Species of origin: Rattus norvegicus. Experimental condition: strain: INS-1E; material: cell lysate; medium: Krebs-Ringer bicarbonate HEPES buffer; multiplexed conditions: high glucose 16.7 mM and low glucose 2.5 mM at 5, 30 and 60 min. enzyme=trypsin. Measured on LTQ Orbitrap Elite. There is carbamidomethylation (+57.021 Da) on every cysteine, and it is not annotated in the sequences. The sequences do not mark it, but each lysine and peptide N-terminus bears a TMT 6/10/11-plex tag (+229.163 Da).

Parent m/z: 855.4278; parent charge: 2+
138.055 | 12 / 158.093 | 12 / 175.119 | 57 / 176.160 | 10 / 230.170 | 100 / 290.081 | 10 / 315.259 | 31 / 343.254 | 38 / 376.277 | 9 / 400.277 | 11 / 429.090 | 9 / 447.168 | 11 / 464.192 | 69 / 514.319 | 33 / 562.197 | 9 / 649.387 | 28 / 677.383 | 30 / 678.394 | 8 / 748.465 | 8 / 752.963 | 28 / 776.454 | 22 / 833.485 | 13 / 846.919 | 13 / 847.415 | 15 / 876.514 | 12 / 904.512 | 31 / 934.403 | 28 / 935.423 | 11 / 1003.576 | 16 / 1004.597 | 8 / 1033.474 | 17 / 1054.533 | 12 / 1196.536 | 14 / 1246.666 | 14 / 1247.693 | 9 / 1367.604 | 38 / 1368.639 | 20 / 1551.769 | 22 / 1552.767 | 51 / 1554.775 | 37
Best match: LGNYVGAVQDCER
ID confidence: confident
Other candidates: none in contention
Formula: C69[13C]4H117N20[15N]O24S; Calculated mass: 1708.8406 Da; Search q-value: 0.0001; Source protein: Small glutamine-rich tetratricopeptide repeat-containing protein alpha (Sgta, O70593); Neutral mass: 1708.841 Da; Order taken from the database: G6-A7, Q9-D10, C11-E12
Interpreted peaks: 230.170 tag ion | 464.192 y3 | 175.119 y1 | 1367.604 y12 | 343.254 b1 | 514.319 b3 | 904.512 b7 | 315.259 a1 | 677.383 b4 | 649.387 a4 | 934.403 y8 | 776.454 b5 | 1033.474 y9 | 1003.576 b8 | 847.415 p-NH3²⁺ 13C | 1246.666 b10 | 1196.536 y10 | 846.919 p-NH3²⁺ | 876.514 a7 | 158.093 y1-NH3 | 400.277 b2 | 447.168 y3-NH3 | 290.081 int CE | 562.197 y4-NH3